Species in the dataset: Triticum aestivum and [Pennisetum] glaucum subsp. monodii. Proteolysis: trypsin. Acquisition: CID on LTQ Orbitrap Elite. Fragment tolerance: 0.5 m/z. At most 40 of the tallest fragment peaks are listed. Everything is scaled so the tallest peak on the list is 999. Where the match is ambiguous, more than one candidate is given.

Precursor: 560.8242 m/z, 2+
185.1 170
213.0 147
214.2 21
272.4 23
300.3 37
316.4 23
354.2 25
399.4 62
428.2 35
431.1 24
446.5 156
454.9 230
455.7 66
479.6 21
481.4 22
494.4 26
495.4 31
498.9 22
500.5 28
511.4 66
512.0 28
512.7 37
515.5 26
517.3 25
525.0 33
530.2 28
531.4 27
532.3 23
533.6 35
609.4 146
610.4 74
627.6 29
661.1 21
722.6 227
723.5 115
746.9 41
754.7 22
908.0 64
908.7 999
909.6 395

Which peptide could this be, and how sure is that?
VIWIDFLSK
Assignment confidence: high

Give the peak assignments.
{"a2": 185.1, "b2": 213.0, "b3": 399.4, "y7 2+": 454.9, "y8 2+": 511.4, "y5": 609.4, "y5 isotope": 610.4, "b5": 627.6, "y6": 722.6, "y6 isotope": 723.5, "y7": 908.7, "y7 isotope": 909.6}

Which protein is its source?
Catalase (CAT3, A0A3B6QCE4, Triticum aestivum), residues 467 to 475 (other genes whose proteins hold it: 3).

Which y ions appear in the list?
y5, y6, y7 and y8.